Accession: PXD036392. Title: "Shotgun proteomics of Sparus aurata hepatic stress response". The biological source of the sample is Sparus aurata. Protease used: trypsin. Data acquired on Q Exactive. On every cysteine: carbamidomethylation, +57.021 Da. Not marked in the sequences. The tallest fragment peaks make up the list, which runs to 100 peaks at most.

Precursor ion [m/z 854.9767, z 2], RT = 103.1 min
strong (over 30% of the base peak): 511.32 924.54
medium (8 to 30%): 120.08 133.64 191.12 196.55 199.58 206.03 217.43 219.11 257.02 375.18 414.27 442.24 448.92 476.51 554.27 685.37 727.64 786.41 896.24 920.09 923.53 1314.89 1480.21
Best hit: LFSSHLTPALMPPGLK (confidence 90%)
PTMs: none | Chemical formula: C80H129N19O20S | Intensity explained: 48% | Cleavages seen: 5 of 15 | Protein's organism: Sparus aurata | Neutral mass: 1707.939 Da
Peak annotations:
immonium F	120.08
y4	414.27
b8²⁺	442.24
y5	511.32
b5-H2O	554.27
b6	685.37
b7	786.41
y9	923.53